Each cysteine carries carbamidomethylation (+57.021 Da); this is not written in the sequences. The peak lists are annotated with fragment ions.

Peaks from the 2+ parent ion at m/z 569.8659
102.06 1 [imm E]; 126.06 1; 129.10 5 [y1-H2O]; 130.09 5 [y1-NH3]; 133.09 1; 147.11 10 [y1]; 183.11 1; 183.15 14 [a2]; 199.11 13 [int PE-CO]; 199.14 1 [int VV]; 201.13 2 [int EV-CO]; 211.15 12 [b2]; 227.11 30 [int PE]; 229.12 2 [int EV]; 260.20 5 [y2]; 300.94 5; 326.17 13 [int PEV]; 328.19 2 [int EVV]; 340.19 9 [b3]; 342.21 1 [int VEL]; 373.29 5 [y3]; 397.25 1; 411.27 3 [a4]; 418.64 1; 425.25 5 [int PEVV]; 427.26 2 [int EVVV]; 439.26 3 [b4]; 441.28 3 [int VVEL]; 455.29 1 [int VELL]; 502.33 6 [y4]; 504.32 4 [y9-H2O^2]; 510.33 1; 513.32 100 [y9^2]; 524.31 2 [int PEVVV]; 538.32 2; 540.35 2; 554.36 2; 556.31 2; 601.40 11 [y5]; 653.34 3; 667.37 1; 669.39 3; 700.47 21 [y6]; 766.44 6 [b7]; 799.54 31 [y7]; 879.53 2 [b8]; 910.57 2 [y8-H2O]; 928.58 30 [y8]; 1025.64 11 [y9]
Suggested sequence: LPEVVVELLK
Conf.: 99%
PTMs: none
Monoisotopic mass: 1137.7009 Da
Intensity explained: 93%
Backbone bonds with an ion: 9 of 9
Order taken from the database: none

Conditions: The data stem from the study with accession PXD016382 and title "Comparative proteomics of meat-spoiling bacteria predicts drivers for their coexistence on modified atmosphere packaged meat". Sample details: material: bacterial cells; medium: meat simulation medium; time: exponential growth phase. Proteins were digested with trypsin. For these measurements the instrument was Q Exactive HF-X and fragmentation was done by HCD.